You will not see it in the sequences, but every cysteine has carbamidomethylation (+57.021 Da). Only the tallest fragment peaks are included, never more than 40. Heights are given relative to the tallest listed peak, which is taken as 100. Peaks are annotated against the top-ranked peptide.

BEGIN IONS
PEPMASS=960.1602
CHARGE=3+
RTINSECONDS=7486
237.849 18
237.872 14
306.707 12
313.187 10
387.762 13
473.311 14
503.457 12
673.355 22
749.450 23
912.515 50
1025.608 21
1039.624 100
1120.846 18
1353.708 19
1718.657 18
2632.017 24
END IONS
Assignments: internal QAL = 313.19 | y5+ = 473.31 | y7+ = 749.45 | y8+ = 912.52 | y9+ = 1025.61
Candidates:
1. NGTNLFSGDKYAGLSEQALYYIGGVIK (60%)

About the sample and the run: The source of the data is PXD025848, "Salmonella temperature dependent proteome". The sample was taken from Salmonella enterica subsp. enterica serovar Typhimurium str. 14028S. Late-log cells lysed in 9.3 M urea; DTT reduction, iodoacetamide alkylation, LysC/trypsin digestion; nano-LC on PepMap C18 (50 cm, 180 min gradient) with Q Exactive Plus, data-dependent MS/MS, label-free quantification. Recorded for this sample: strain: 14028s (NCTC 12023); genotype: wild type; material: whole cell lysate; treatment: growth temperature 20 °C; medium: LB medium. The peptides come from proteins digested with trypsin.